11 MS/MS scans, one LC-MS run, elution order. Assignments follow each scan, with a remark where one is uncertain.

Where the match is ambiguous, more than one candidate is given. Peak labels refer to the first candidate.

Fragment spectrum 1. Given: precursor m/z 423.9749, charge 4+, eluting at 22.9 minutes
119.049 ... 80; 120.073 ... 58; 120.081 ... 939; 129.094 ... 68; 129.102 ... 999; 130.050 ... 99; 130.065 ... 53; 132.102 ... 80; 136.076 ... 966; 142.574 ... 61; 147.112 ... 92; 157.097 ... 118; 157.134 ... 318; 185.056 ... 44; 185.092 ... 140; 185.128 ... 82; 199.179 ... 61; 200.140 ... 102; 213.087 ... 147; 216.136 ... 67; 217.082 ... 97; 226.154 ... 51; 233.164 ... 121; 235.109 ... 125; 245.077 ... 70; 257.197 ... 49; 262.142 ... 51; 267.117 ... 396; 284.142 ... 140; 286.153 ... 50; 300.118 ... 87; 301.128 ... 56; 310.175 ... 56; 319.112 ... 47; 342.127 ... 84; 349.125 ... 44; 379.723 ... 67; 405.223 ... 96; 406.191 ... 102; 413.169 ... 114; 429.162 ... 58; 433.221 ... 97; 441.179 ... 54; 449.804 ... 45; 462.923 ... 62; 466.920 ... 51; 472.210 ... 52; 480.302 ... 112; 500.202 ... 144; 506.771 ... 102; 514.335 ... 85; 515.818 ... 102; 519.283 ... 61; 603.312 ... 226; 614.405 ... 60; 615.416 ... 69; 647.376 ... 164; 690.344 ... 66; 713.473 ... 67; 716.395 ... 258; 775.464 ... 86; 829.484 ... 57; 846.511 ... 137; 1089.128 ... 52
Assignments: y2 at 262.142, y4 at 406.191, y5 at 519.283, y6 at 647.376, y7 at 775.464, y8 at 846.511, y9^2 at 480.302, y10^2 at 515.818, b2 at 185.092, b3 at 300.118, b4 at 429.162, b5 at 500.202, y7-17^2 at 379.723, y8-17 at 829.484, a2 at 157.097, int(PDEA) at 413.169, immonium Y at 136.076
Call: SPDEAYAIAKKLGSKD
Confidence: secure
Other contenders: n/a

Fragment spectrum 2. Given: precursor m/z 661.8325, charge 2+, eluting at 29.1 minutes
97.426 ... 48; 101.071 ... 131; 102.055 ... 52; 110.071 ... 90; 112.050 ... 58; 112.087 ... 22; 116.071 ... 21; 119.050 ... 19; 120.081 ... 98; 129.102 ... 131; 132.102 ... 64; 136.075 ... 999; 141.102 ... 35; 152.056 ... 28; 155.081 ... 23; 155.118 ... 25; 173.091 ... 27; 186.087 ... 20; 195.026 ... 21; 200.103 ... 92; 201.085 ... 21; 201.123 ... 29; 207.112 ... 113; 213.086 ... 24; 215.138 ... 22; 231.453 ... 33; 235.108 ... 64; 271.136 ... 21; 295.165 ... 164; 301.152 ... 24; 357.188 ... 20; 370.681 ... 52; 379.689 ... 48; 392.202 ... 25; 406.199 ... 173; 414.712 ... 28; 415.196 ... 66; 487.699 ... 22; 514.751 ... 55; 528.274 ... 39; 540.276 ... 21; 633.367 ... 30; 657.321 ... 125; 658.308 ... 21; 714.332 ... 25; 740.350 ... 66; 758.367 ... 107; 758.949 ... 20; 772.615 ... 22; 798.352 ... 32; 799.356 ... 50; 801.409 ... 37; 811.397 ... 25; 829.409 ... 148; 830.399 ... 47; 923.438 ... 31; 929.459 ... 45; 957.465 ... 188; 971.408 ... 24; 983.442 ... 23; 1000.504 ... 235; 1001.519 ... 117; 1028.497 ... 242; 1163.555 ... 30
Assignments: y1 at 132.102, y2 at 295.165, b3 at 415.196, b4 at 528.274, b5 at 657.321, b6 at 758.367, b6^2 at 379.689, b7 at 829.409, b8 at 957.465, b9 at 1028.497, b9^2 at 514.751, b6-18 at 740.350, b6-18^2 at 370.681, b7-18 at 811.397, b7-18^2 at 406.199, a7 at 801.409, a9 at 1000.504, int(TA-18) at 155.081, int(TA) at 173.091, int(AQ) at 200.103, int(AY-28) at 207.112, int(AY) at 235.108, int(TAQ) at 301.152, immonium Q at 101.071, immonium E at 102.055, immonium R-17 at 112.087, immonium Y at 136.075
Call: REEIETAQAYL
Confidence: secure
Other contenders: n/a

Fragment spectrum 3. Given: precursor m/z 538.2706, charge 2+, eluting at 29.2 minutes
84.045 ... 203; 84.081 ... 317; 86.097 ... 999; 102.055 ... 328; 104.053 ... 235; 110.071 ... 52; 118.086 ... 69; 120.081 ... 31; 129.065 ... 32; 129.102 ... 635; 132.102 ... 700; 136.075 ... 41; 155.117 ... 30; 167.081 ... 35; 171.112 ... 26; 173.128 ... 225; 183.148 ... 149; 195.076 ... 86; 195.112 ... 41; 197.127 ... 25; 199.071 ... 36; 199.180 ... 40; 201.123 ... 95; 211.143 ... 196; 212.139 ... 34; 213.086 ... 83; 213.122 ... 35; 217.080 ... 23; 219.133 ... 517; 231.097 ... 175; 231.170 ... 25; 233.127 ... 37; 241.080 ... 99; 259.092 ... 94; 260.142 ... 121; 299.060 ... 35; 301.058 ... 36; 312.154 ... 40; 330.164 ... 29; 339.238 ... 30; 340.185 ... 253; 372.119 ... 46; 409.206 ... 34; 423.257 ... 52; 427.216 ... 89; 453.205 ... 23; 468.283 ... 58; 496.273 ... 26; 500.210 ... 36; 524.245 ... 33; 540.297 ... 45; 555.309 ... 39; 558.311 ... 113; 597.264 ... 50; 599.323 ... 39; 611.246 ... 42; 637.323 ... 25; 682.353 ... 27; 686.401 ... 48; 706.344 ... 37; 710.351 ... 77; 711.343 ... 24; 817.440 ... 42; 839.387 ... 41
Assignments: y1 at 132.102, y2 at 219.133, y5 at 558.311, y6 at 686.401, y7 at 817.440, b2 at 259.092, y2-18 at 201.123, y3-18 at 330.164, y5-18 at 540.297, b2-18 at 241.080, b3-18 at 372.119, b4-18 at 500.210, b5-18 at 597.264, b6-18 at 710.351, b7-18 at 839.387, a1 at 102.055, a2 at 231.097, int(PL-28) at 183.148, int(ES-18) at 199.071, int(PL) at 211.143, int(ES) at 217.080, int(MK) at 260.142, int(KPL) at 339.238, int(PLE) at 340.185, int(PLES) at 427.216, int(KPLE) at 468.283, immonium E-18 at 84.045, immonium K-17 at 84.081, immonium L/I at 86.097, immonium M at 104.053
Call: EEMKPLESL
Confidence: probable
Other contenders: n/a

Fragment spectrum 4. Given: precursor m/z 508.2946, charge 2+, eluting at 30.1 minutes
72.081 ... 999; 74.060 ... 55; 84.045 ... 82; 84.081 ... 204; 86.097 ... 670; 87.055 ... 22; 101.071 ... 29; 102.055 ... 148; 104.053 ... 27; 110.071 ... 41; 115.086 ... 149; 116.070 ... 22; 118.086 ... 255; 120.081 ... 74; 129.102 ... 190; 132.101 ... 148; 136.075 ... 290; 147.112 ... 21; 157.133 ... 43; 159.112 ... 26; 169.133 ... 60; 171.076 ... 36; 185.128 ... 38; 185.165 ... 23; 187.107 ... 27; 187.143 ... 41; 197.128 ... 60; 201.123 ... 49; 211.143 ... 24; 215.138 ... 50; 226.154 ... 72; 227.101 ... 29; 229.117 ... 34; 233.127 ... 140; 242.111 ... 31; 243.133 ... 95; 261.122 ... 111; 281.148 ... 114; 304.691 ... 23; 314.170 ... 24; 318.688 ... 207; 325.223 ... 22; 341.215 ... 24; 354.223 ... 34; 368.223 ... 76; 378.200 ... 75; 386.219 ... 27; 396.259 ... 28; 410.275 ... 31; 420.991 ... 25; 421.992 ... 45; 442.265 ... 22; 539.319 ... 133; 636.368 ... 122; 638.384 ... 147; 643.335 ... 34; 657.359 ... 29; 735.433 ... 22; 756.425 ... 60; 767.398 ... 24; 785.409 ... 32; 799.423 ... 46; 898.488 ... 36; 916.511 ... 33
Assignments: y1 at 118.086, y2 at 281.148, y3 at 378.200, y8 at 916.511, b2 at 197.128, b3 at 325.223, b4 at 396.259, b6 at 638.384, b7 at 735.433, b7^2 at 368.223, b8 at 898.488, a2 at 169.133, int(AL-28) at 157.133, int(AL) at 185.128, int(LE-28) at 215.138, int(PK) at 226.154, int(EP) at 227.101, int(PY-28) at 233.127, int(LE) at 243.133, int(PY) at 261.122, int(ALE) at 314.170, int(PKAL) at 410.275, int(KALE) at 442.265, int(PKALE) at 539.319, int(PKALEP) at 636.368, immonium V at 72.081, immonium E-18 at 84.045, immonium K-17 at 84.081, immonium L/I at 86.097, immonium E at 102.055, immonium Y at 136.075
Call: VPKALEPYV
Confidence: secure
Other contenders: n/a

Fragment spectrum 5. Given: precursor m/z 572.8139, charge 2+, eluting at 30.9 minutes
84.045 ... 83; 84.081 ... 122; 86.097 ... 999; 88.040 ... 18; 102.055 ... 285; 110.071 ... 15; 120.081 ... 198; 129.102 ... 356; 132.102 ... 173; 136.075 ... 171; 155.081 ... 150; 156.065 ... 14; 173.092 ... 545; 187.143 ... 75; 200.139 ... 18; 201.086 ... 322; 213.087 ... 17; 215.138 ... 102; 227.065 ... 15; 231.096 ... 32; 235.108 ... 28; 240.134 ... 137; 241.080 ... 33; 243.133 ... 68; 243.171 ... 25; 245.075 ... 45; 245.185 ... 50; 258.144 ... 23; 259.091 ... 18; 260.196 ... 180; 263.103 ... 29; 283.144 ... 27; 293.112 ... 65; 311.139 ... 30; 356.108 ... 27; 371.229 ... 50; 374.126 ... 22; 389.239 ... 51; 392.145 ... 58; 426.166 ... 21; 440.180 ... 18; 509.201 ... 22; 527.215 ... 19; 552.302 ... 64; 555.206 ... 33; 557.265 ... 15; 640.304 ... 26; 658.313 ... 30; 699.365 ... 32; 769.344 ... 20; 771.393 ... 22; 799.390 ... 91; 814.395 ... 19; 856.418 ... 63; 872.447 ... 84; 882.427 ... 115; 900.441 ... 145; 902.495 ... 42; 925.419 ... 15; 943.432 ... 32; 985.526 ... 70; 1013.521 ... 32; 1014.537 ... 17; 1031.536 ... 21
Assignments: y1 at 132.102, y2 at 245.185, y8 at 902.495, y9 at 1031.536, b2 at 243.133, b7 at 799.390, b8 at 900.441, b9 at 1013.521, b8-18 at 882.427, a2 at 215.138, a7 at 771.393, a8 at 872.447, a9 at 985.526, immonium E-18 at 84.045, immonium L/I at 86.097, immonium D at 88.040, immonium E at 102.055
Call: IEVRDGETLL
Confidence: secure
Other contenders: n/a

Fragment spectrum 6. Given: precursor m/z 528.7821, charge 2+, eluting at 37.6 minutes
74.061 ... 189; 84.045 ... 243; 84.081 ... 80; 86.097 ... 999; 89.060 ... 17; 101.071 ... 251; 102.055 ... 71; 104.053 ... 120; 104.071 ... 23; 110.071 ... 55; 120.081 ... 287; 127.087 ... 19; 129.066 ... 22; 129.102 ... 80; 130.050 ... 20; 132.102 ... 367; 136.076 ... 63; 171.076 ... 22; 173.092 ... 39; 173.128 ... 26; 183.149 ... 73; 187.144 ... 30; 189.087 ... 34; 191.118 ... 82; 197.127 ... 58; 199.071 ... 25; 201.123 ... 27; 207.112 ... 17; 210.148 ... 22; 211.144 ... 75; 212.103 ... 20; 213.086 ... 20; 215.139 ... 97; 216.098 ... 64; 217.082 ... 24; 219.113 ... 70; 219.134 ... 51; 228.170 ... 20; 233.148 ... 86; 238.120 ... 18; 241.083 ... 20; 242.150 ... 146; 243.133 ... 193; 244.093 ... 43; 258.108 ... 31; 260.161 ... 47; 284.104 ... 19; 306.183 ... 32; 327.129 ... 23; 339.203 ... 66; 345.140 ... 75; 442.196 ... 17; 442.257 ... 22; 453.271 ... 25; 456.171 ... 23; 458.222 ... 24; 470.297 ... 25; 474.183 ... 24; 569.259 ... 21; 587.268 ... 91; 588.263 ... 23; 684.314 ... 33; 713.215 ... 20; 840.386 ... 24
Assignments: y1 at 132.102, y2 at 260.161, b2 at 217.082, b3 at 345.140, b4 at 474.183, b6 at 684.314, y2-18 at 242.150, y2-17 at 243.133, b2-18 at 199.071, b3-18 at 327.129, b4-18 at 456.171, a1 at 102.055, a2 at 189.087, int(SQEP) at 442.196, int(EPLI) at 453.271, immonium E-18 at 84.045, immonium L/I at 86.097, immonium Q at 101.071
Call: ESQEPLIQL
Confidence: probable
Other contenders: n/a

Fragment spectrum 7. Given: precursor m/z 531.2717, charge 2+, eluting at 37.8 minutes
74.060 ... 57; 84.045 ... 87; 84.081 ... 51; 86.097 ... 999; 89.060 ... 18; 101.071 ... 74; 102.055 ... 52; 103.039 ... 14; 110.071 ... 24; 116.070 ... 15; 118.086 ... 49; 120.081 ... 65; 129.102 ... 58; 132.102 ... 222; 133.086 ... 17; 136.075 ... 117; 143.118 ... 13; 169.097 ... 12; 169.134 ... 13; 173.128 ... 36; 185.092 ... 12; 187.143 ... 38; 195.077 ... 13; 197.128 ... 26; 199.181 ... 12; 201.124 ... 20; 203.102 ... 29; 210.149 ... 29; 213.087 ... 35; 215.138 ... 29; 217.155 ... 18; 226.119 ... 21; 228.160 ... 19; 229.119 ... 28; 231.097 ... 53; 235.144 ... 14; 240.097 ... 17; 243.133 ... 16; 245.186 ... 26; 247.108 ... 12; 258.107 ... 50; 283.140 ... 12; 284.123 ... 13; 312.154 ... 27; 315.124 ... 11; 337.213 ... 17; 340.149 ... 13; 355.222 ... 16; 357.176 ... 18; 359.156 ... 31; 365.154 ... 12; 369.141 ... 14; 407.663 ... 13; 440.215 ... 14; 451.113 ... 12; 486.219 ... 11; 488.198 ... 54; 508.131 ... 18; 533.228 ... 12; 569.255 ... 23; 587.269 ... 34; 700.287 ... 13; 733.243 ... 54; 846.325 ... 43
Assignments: y1 at 132.102, y2 at 245.186, b2 at 231.097, b3 at 359.156, b4 at 488.198, b5 at 587.269, b2-18 at 213.087, b5-18 at 569.255, a1 at 74.060, a2 at 203.102, int(TI-28) at 187.143, int(TI-18) at 197.128, int(EV-28) at 201.124, int(TI) at 215.138, int(EV) at 229.119, int(EQ-18) at 240.097, int(EQ) at 258.107, int(QEV) at 357.176, int(EQEV) at 486.219, immonium E-18 at 84.045, immonium L/I at 86.097, immonium Q at 101.071, immonium E at 102.055
Call: TEQEVETIL
Confidence: probable
Other contenders: n/a

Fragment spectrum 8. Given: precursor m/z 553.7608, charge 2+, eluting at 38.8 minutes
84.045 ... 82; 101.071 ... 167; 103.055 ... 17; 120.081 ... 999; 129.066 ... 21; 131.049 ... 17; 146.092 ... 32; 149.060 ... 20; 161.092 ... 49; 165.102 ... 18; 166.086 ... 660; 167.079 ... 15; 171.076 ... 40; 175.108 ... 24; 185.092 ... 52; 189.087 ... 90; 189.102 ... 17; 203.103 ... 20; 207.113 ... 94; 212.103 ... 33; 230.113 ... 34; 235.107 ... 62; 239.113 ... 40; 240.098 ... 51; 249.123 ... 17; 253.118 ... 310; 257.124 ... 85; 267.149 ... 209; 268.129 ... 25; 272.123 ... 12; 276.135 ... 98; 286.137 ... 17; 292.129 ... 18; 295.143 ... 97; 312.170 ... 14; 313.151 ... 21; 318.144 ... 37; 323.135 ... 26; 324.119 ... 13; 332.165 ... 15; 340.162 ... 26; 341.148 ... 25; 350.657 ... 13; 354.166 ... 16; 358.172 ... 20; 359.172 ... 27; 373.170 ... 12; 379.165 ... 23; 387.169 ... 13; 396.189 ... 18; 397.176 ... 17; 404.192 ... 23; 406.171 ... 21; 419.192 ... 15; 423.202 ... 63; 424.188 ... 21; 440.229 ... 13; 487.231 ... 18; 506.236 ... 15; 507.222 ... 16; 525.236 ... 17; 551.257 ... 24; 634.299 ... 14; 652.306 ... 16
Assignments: y1 at 166.086, y2 at 253.118, y3 at 354.166, b2 at 295.143, b3 at 423.202, b4 at 551.257, b5 at 652.306, y2-18 at 235.107, b3-17 at 406.171, b5-18 at 634.299, a2 at 267.149, int(TS-28) at 161.092, int(TS-18) at 171.076, int(TT-28) at 175.108, int(TT-18) at 185.092, int(TS) at 189.087, int(TT) at 203.103, int(QT-18) at 212.103, int(QT) at 230.113, int(QQ) at 257.124, int(FQ) at 276.135, int(QQT-18) at 340.162, int(QQT) at 358.172, int(FQQ) at 404.192, immonium Q-17 at 84.045, immonium Q at 101.071, immonium F at 120.081
Call: FFQQTTTSF
Confidence: secure
Other contenders: n/a

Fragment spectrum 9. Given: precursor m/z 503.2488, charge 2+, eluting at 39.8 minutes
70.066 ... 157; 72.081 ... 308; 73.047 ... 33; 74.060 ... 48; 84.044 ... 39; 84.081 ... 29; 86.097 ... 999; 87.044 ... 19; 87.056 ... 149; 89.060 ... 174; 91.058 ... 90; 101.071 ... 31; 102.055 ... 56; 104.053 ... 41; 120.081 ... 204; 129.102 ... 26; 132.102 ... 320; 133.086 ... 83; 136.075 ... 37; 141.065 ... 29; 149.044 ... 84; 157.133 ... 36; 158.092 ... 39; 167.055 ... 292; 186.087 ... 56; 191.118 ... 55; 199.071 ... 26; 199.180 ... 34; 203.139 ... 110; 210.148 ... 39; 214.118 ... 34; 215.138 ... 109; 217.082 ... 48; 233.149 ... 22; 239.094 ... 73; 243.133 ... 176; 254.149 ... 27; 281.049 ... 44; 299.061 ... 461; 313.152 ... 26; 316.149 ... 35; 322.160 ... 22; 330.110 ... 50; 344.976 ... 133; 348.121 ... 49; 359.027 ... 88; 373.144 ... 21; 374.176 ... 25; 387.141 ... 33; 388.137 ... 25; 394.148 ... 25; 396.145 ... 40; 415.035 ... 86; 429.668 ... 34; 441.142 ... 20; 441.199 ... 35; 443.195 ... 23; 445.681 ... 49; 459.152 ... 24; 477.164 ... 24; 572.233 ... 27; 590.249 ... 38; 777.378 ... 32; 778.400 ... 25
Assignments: y1 at 132.102, y2 at 203.139, b2 at 243.133, b3 at 374.176, b5 at 590.249, b4-18 at 443.195, b5-18 at 572.233, a2 at 215.138, int(SEV) at 316.149, int(EMS-18) at 330.110, int(EMS) at 348.121, int(EMSE) at 477.164, immonium V at 72.081, immonium E-18 at 84.044, immonium L/I at 86.097, immonium N at 87.056, immonium E at 102.055, immonium M at 104.053
Call: IEMSEVNAL
Confidence: secure
Other contenders: n/a

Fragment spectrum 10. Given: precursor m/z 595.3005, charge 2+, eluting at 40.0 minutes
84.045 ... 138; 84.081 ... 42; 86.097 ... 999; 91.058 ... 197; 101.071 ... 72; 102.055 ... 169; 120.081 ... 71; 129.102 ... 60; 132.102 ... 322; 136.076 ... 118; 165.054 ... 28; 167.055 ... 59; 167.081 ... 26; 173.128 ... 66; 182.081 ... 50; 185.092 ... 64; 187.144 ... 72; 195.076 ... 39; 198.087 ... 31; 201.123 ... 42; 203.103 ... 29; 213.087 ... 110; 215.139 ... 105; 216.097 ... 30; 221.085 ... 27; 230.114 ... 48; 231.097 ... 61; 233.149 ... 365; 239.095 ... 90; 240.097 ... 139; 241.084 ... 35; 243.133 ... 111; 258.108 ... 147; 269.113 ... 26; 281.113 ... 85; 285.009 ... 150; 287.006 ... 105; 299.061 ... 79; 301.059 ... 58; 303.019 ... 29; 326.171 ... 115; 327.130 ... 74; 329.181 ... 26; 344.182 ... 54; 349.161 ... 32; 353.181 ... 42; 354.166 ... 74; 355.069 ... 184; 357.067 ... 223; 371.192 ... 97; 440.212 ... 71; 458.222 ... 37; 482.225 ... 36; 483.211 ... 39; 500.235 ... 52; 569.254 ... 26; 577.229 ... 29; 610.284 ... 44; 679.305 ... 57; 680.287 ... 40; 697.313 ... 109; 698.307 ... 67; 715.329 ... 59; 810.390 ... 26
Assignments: y1 at 132.102, y2 at 233.149, b2 at 258.108, b3 at 371.192, b4 at 500.235, b6 at 715.329, y2-18 at 215.139, y3-18 at 344.182, b2-18 at 240.097, b2-17 at 241.084, b3-18 at 353.181, b3-17 at 354.166, b4-18 at 482.225, b4-17 at 483.211, b5-18 at 610.284, b6-18 at 697.313, a1 at 101.071, a2 at 230.114, int(SI-28) at 173.128, int(QS-18) at 198.087, int(SI) at 201.123, int(ET-28) at 203.103, int(ET-18) at 213.087, int(QS) at 216.097, int(ET) at 231.097, int(EI) at 243.133, int(QSI) at 329.181, int(IEQS) at 458.222, immonium E-18 at 84.045, immonium L/I at 86.097, immonium E at 102.055
Call: QEIEQSIETL
Confidence: secure
Other contenders: n/a

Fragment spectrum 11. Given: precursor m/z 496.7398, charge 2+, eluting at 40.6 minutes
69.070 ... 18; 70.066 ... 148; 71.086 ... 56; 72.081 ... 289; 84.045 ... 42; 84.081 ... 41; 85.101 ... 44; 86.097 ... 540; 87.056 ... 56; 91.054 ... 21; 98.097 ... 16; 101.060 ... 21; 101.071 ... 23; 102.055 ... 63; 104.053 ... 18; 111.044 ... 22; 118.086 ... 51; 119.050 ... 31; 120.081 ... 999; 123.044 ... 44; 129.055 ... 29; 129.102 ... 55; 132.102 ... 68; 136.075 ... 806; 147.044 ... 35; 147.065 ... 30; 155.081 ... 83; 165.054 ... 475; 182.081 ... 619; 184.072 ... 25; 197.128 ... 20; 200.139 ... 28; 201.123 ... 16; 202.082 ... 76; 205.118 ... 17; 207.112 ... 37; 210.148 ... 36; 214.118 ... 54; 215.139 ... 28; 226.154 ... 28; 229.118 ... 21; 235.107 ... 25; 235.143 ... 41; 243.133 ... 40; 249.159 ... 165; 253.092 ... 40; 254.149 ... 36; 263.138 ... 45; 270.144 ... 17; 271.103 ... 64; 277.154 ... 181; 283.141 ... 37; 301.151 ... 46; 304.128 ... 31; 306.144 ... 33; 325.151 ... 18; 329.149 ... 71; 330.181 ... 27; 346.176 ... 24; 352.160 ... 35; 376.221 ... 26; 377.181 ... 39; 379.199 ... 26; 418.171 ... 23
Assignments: y1 at 182.081, y2 at 329.149, b2 at 277.154, b3 at 376.221, a2 at 249.159, int(NS-18) at 184.072, int(NS) at 202.082, int(SF-28) at 207.112, int(VN) at 214.118, int(SF) at 235.107, int(YV-28) at 235.143, int(YV) at 263.138, int(VNS-18) at 283.141, int(VNS) at 301.151, int(YVN) at 377.181, immonium V at 72.081, immonium L/I at 86.097, immonium N at 87.056, immonium F at 120.081, immonium Y at 136.075
Call: IYVNSSFY
Confidence: favoured
Other contenders: n/a

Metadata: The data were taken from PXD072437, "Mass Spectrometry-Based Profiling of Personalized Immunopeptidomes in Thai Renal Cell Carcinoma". Taxon: Homo sapiens. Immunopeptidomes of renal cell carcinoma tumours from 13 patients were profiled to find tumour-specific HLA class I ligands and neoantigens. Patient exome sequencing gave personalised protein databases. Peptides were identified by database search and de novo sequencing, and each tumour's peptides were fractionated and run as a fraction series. Recorded for this sample: material: kidney tumour tissue; clinical group: renal cell carcinoma; extract: HLA class I immunopeptides (W6/32 immunoprecipitation); fraction: 3. The samples were not digested with a protease. Which instrument? Q Exactive HF.